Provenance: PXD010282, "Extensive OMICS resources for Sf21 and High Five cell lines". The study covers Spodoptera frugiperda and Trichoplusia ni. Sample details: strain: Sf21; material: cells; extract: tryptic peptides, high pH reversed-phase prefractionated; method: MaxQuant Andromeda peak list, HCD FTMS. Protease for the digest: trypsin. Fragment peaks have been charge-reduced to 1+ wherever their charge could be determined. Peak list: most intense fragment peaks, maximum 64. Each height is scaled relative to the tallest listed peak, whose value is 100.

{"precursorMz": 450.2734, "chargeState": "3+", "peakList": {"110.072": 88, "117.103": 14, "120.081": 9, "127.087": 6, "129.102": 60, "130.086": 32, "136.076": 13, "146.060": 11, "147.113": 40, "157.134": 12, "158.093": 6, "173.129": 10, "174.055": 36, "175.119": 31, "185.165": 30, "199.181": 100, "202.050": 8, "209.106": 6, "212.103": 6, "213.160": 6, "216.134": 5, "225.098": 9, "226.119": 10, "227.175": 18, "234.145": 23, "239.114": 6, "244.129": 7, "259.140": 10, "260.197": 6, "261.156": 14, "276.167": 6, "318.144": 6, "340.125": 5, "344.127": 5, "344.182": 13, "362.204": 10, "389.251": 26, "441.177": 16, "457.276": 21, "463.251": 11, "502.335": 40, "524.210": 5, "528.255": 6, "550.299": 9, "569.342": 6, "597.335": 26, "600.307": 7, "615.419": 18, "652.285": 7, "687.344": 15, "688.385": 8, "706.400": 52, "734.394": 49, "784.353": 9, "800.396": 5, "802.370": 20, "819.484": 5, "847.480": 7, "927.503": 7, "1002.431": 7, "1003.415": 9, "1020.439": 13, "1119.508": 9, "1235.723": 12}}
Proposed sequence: LTRPEHLILTR, near certain, 99%
Elemental formula: C60H105N19O16
Error: -0.2 ppm
Bond coverage: 7 of 10
Specificity: one end was not made by the enzyme
Residues the ladder does not order: T2-E5
Explained peaks: 110.072 [imm. H], 158.093 [y1-NH3], 175.119 [y1], 259.140 [y2-NH3], 276.167 [y2], 389.251 [y3], 502.335 [y4], 569.342 [a5], 597.335 [b5], 615.419 [y5], 706.400 [a6], 734.394 [b6], 819.484 [a7], 847.480 [b7], 1235.723 [y10]